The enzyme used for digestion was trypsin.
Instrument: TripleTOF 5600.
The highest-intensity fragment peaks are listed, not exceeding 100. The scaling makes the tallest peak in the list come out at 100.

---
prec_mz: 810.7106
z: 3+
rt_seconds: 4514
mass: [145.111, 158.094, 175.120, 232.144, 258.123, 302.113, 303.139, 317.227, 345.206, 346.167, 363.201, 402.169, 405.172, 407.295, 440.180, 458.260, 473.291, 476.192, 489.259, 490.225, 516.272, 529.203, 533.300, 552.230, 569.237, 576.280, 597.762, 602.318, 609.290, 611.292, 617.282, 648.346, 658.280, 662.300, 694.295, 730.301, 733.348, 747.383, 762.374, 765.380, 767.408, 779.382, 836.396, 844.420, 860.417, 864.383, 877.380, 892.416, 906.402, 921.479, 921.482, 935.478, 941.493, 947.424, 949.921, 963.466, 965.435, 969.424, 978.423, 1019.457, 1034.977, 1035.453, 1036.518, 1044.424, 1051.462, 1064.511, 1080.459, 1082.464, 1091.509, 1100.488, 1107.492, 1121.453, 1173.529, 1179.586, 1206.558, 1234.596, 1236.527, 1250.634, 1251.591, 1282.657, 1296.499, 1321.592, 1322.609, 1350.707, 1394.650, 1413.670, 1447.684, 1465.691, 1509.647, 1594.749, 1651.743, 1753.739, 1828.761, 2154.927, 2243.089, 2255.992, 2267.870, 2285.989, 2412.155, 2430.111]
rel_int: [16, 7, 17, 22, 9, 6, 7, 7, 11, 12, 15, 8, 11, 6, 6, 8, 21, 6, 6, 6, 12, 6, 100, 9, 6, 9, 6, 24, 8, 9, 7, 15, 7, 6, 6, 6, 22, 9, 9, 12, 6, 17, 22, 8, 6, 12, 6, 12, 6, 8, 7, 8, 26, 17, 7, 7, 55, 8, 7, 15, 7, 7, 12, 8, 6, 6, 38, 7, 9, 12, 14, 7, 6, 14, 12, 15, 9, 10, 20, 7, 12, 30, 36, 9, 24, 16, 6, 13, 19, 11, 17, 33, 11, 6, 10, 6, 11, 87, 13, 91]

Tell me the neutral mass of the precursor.
The value is 2429.110 Da, the product of (m/z − 1.00728) and 3.

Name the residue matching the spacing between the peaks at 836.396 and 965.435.
They sit 129.039 apart, and that matches glutamate (E) (residue mass 129.043).

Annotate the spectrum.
{"145.11": "tag ion", "158.09": "y1-NH3", "175.12": "y1", "232.14": "b1", "317.23": "a2", "346.17": "y3-NH3", "363.20": "y3", "473.29": "b3", "516.27": "y5-NH3", "533.30": "y5", "602.32": "b4", "662.30": "y13++", "733.35": "b12++", "747.38": "b5-H2O", "765.38": "b5", "779.38": "y7", "836.40": "y8", "906.40": "y17-NH3++", "921.48": "b6", "947.42": "y9-H2O", "965.44": "y9", "969.42": "b17-NH3++", "1036.52": "b7", "1080.46": "y10", "1091.51": "y20-NH3++", "1234.60": "b10-NH3", "1251.59": "b10", "1447.68": "b12-H2O", "1465.69": "b12", "1509.65": "y15", "1594.75": "b13", "1651.74": "b14", "2255.99": "b20"}

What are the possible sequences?
(itraq4)-SLQEYRDASGVDEGMDGISTR
Posterior probability: 0.99

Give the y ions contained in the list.
y1, y3, y5, y7, y8, y9, y10, y13 and y15.